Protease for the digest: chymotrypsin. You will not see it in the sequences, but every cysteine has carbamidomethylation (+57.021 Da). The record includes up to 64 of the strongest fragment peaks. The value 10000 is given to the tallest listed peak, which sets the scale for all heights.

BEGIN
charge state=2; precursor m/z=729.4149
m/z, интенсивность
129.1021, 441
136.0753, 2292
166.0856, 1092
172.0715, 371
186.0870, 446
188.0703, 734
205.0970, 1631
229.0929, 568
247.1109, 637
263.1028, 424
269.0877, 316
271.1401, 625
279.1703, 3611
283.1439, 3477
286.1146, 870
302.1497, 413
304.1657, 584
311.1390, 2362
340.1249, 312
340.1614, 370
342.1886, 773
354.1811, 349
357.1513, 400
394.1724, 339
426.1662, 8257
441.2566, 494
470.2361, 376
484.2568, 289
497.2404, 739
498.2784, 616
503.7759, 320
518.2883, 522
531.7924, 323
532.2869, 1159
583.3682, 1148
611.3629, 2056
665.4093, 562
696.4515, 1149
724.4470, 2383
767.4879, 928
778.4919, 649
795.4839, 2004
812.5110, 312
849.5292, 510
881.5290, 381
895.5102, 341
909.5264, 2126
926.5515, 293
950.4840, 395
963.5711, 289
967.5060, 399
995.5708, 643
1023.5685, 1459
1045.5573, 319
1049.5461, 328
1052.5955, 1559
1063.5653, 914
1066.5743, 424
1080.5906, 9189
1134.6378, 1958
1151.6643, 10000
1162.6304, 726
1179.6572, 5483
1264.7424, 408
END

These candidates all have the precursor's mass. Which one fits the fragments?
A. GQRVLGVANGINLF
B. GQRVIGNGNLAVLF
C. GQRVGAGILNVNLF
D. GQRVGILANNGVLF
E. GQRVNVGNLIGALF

Candidate D: GQRVGILANNGVLF. Matches (b and y ions) = 8 for A, 8 for B, 7 for C, 13 for D and 6 for E.

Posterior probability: 0.99
Labelled peaks:
ion	m/z
y1	166.09
int. NG	172.07
b2	186.09
int. NN	229.09
int. NGV	271.14
y2	279.17
int. NNG	286.11
b3	342.19
int. ANNG	357.15
b4	441.26
b5	498.28
b10-NH3 2+	503.78
b11-H2O 2+	531.79
a6	583.37
b6	611.36
a7	696.45
b7	724.45
a8	767.49
b8	795.48
a9	881.53
b9	909.53
a10	995.57
b10	1023.57
a11	1052.60
b11-NH3	1063.57
b11	1080.59
a12	1151.66
b12-NH3	1162.63
b12	1179.66